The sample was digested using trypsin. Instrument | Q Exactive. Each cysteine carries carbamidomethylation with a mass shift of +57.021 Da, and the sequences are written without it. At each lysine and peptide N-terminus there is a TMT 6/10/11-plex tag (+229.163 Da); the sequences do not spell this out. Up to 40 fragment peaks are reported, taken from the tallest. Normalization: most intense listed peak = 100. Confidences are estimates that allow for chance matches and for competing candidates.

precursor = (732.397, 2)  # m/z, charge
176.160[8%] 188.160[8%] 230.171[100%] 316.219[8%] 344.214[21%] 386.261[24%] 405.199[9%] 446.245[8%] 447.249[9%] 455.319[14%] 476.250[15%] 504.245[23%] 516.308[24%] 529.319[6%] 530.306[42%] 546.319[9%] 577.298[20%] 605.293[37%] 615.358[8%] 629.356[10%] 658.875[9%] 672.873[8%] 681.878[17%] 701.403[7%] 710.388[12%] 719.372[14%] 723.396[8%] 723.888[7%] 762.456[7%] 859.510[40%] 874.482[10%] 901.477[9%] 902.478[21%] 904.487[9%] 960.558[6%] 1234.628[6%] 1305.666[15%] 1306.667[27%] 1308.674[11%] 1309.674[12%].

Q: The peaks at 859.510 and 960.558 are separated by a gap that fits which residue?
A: gap=101.048; residue=threonine (T); residue mass=101.048

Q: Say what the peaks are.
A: tag ion 230.171, b5^2 530.306, y6 859.510, b3 605.293, b2 504.245, b1 344.214, a3 577.298, a2 476.250, b7^2 629.356, y4 405.199, precursor-H2O^2 723.396, b8^2 672.873, a1 316.219, precursor-NH3^2 723.888, y5 762.456, y7 960.558

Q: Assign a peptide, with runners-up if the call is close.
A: NCTPKPTST - 99%

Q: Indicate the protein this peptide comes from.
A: Pyruvate kinase 1 (CDC19, P00549), residues 370 to 378.